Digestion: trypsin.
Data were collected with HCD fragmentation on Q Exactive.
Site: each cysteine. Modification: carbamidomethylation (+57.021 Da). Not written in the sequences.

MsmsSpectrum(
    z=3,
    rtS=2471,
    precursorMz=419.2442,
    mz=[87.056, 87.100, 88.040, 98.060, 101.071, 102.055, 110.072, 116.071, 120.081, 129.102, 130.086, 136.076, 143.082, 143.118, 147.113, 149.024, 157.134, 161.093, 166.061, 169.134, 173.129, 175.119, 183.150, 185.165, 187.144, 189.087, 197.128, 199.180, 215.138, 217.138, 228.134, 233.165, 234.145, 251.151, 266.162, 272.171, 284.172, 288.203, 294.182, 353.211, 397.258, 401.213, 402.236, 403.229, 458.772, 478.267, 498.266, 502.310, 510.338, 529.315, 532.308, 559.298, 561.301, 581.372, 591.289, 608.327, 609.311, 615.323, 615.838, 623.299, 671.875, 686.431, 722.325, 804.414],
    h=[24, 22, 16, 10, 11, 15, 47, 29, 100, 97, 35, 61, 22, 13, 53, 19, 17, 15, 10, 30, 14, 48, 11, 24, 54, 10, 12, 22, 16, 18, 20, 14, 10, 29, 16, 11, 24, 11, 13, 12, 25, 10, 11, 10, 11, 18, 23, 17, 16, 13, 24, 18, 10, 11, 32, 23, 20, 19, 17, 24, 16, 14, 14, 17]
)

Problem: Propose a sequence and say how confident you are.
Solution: DGKLFNAIIHK, 0.99

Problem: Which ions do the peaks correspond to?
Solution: 147.11: y1, 284.17: y2, 397.26: y3, 510.34: y4, 581.37: y5, 561.30: b5, 129.10: y1-H2O, 130.09: y1-NH3, 266.16: y2-H2O, 478.27: b9-NH3++, 88.04: a1, 87.06: imm. N, 110.07: imm. H, 120.08: imm. F

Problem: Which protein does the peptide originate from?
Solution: Dystonin (DST, Q03001, Homo sapiens), residues 182 to 192 (shared; other genes: 1).